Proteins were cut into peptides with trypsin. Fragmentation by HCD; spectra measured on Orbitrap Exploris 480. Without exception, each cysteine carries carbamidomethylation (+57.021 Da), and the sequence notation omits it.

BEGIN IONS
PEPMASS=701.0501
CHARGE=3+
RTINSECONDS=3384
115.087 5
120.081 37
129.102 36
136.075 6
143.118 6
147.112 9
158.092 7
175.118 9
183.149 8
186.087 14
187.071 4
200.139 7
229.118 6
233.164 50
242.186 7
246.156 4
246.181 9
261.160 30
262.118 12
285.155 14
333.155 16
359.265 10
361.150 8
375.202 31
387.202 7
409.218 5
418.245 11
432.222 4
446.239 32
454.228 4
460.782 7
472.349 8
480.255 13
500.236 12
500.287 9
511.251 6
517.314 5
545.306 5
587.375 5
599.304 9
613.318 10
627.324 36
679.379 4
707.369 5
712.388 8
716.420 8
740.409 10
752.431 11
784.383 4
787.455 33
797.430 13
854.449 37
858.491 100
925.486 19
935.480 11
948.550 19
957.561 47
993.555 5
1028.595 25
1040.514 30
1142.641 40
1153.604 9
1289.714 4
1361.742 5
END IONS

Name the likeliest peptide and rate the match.
LKPIGDAGPVIDAGGIFAYAR (0.99)

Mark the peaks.
- 854.449: y8
- 120.081: imm. F
- 627.324: y5
- 1040.514: y10
- 948.550: b10
- 925.486: y9
- 186.087: int. AGG
- 480.255: y4
- 797.430: y7
- 752.431: b8
- 740.409: y6
- 175.118: y1
- 1153.604: y11
- 158.092: y1-NH3
- 242.186: b2
- 136.075: imm. Y
- 511.251: int. PIGDAG
- 409.218: y3
- 1361.742: b15
- 454.228: int. PIGDA
- 246.156: y2
Further peaks fit a co-eluting peptide: LFNAVAAEDLIVK/2 at m/z 701.90, with y1 147.112, y2 246.181, b2 261.160, y3 359.265, b3 375.202, b4 446.239, y4 472.349, b5 545.306, y5 587.375, y6 716.420, y7 787.455, y8 858.491, y9 957.561, y10 1028.595, y11 1142.641, y12 1289.714